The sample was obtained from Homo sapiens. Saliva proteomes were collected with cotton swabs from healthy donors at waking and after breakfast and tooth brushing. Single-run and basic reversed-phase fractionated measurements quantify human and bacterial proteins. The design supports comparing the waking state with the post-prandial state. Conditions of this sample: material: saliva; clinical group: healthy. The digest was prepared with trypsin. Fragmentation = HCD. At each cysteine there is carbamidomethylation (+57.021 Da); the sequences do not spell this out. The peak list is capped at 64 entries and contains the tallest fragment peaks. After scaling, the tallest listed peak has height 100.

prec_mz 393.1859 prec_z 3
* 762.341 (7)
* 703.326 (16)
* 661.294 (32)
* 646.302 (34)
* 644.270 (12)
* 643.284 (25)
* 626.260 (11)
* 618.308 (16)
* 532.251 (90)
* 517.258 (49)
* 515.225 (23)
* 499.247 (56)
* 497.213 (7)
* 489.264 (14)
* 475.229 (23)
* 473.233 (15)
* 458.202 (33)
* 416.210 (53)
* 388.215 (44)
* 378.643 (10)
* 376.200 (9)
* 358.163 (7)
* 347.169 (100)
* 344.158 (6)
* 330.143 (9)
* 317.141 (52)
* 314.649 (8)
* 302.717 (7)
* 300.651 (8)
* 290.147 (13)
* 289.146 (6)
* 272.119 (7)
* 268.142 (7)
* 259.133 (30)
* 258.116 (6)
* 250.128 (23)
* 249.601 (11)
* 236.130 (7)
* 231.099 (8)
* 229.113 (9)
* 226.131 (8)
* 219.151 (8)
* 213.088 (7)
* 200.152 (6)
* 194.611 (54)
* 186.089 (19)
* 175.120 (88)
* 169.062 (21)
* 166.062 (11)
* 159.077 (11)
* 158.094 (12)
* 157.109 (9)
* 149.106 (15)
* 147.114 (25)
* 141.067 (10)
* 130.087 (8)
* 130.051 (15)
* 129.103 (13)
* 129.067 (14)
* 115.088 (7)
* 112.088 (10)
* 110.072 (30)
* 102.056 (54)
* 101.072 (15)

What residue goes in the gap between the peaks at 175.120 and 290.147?
gap=115.027; residue=aspartate (D); residue mass=115.027

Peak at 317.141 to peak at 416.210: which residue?
The spacing of 99.069 matches valine (V), whose residue mass is 99.068.

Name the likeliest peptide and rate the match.
RCVTEGQGDR
ID confidence: secure, 99%

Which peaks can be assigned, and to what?
ion	m/z
immonium Q	101.072
immonium E	102.056
immonium R-NH3	112.088
y1-H2O	157.109
y1-NH3	158.094
y1	175.120
GQ internal	186.089
TE-H2O internal	213.088
y4-H2O++	229.113
TE internal	231.099
b4-H2O++	250.128
y5-NH3++	258.116
b4++	259.133
a2	289.146
y2	290.147
b5-H2O++	314.649
b2	317.141
y3-NH3	330.143
y3	347.169
a3	388.215
b3	416.210
y4-NH3	458.202
y4	475.229
a4	489.264
b4-H2O	499.247
y5-NH3	515.225
b4	517.258
y5	532.251
a5	618.308
y6-H2O	643.284
y6-NH3	644.270
b5	646.302
y6	661.294
b6	703.326
y7	762.341

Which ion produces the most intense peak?
m/z 347.169 is labelled y3, which refers to the last 3 residues (GDR), charge 1+.

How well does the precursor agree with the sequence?
We calculate m/z 393.1841, so the error is +4.5 ppm.

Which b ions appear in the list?
b2, b3, b4, b5 and b6.